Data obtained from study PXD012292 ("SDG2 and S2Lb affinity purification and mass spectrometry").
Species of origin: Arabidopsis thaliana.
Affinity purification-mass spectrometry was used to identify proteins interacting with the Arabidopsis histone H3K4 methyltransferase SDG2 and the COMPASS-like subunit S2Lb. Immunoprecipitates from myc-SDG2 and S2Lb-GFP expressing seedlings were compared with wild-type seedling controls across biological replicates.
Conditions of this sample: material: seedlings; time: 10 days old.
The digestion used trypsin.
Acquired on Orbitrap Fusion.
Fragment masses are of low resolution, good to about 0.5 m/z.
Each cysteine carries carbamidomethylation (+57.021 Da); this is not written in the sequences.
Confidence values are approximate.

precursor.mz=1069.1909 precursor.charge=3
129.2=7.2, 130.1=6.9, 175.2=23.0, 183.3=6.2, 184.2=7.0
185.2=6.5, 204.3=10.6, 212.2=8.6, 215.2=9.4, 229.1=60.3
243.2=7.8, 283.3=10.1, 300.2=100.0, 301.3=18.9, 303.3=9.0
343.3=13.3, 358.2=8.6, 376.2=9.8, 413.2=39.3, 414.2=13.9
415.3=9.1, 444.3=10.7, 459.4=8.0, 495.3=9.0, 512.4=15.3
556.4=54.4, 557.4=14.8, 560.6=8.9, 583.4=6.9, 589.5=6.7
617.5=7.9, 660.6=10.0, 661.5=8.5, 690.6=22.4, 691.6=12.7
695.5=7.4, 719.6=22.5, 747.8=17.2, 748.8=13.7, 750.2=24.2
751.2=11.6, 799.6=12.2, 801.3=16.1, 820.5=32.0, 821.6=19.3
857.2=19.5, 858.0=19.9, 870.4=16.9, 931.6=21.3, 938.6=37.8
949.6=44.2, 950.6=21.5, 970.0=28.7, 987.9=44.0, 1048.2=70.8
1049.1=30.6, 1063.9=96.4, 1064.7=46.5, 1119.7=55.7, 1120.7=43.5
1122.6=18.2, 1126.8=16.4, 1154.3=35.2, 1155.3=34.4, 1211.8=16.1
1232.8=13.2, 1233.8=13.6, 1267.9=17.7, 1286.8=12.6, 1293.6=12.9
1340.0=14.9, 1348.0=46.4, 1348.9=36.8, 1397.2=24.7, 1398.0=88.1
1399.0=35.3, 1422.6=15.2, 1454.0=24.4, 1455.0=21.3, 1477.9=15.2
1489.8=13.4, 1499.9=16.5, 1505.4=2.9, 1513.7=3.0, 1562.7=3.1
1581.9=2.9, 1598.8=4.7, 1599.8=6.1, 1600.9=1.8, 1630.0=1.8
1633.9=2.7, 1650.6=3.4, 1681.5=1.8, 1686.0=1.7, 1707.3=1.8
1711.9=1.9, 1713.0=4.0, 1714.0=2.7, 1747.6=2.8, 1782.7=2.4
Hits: {"NNAIVCNIGHFDNEIDM[Oxidation]LGLETYPGVKR": "confident"}
Mods: oxidation on M17 | Calculated monoisotopic mass: 3204.5332 Da | Precursor mass error: +5.5 ppm | Bond coverage: 18 of 27 | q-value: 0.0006 | Order not shown by the fragments: N7-I8, G9-E14, G19-L20, G25-V26
Assignments: y1 at 175.2, y2 at 303.3, y4 at 459.4, y5 at 556.4, y6 at 719.6, y7 at 820.5, y8 at 949.6, y10 at 1119.7, y10++ at 560.6, y11 at 1232.8, y12++ at 690.6, y20++ at 1154.3, y22++ at 1267.9, y23++ at 1348.0, y24++ at 1397.2, y25++ at 1454.0, b2 at 229.1, b3 at 300.2, b4 at 413.2, b5 at 512.4, b14 at 1598.8, b15 at 1711.9, y8-H2O at 931.6, y18-H2O++ at 1048.2, b2-NH3 at 212.2, b3-NH3 at 283.3, b5-NH3 at 495.3, b9-H2O at 938.6, b4 13C at 414.2, y5 13C at 557.4, y7 13C at 821.6, y8 13C at 950.6, y10 13C at 1120.7